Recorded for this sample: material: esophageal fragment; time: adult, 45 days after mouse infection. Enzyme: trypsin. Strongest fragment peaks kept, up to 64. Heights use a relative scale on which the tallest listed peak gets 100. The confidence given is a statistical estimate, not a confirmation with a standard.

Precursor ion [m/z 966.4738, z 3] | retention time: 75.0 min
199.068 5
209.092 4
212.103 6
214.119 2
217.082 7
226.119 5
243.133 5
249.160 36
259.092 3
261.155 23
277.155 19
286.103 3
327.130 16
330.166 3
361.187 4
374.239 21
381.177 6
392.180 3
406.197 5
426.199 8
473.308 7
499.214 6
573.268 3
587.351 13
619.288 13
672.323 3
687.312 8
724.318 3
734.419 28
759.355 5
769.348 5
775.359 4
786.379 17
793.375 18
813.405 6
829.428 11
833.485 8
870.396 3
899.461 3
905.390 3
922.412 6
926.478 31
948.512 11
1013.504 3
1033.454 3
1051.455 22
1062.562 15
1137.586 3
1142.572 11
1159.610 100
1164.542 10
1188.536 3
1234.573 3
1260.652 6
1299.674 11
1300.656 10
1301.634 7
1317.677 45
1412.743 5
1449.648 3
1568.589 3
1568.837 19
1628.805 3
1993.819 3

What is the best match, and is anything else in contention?
1. YLESSNVEELSSELGTPNDVFNVINK: 99%

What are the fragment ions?
261.16  y2
374.24  y3
473.31  y4
587.35  y5
734.42  y6
833.49  y7
948.51  y8
1062.56  y9
1159.61  y10
1260.65  y11
1317.68  y12
277.16  b2
406.20  b3
793.38  b7
922.41  b8
1051.46  b9
1164.54  b10
1299.67  y12-H2O
1300.66  y12-NH3
1412.74  y13-H2O
775.36  b7-H2O
905.39  b8-NH3
1033.45  b9-H2O
1449.65  b13-H2O
249.16  a2
212.10  int. PN
214.12  int. NV
243.13  int. LE
259.09  int. EE
327.13  int. PND
330.17  int. LES
361.19  int. VFN
426.20  int. PNDV
573.27  int. PNDVF
687.31  int. PNDVFN
Further peaks fit a co-eluting peptide: DTDC(cam)ITFVHVIEPVYNTPAIGMTM(ox)ESPPIPDMTR [z=4] - b2 217.08, y5 619.29, y7 829.43, y8 926.48, y9 1013.50, b10 1188.54